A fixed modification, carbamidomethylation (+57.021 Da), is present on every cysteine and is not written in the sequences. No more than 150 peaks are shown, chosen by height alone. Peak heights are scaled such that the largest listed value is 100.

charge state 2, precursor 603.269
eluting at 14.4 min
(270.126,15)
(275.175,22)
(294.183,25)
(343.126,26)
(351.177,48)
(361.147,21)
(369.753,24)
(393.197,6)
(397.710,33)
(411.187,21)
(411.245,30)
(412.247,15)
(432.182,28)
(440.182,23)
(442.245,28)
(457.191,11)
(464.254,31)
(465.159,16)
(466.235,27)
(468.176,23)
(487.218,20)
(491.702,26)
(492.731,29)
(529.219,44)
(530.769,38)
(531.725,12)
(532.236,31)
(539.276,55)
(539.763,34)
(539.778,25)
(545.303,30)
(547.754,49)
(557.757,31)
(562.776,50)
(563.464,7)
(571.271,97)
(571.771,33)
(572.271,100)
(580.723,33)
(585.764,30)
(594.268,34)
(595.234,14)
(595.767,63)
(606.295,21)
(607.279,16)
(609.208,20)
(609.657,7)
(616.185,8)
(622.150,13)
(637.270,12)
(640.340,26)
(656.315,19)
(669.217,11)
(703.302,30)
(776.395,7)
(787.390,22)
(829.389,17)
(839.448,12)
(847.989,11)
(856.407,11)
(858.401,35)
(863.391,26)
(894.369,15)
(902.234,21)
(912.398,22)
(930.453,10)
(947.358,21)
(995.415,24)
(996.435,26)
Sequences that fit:
1. EM[+15.9949]AHQELGM[+15.9949]K [90%]
Mods: oxidation on M2 and oxidation on M9; Intensity explained: 18%; Cleavages seen: 4 of 9; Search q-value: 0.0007; Protein's organism: Brucella abortus
What each peak is:
571.27  p-CH4SO++
351.18  y3+
858.40  y7+
594.27  p-H2O++
571.77  p-CH4SO++ isotope
464.25  y4+
912.40  b8+
894.37  b8-H2O+
595.23  b5-H2O+

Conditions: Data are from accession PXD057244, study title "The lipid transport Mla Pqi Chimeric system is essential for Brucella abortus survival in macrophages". Sampled organism(s): Brucella abortus. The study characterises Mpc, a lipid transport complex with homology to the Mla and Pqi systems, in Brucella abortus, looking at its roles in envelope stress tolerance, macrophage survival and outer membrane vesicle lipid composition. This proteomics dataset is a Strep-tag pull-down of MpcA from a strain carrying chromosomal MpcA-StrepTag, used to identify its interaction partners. Cells lysed with DDM buffer and sonicated; avidin blocking; MpcA-StrepTag affinity purification on MagStrep XT beads; FASP tryptic digestion; LC-MS/MS on a timsTOF Pro. Sample conditions: material: cell lysate; extract: Strep-tag affinity pull-down of MpcA (MagStrep XT beads). Proteolysis was carried out with trypsin. Data acquired on timsTOF Pro.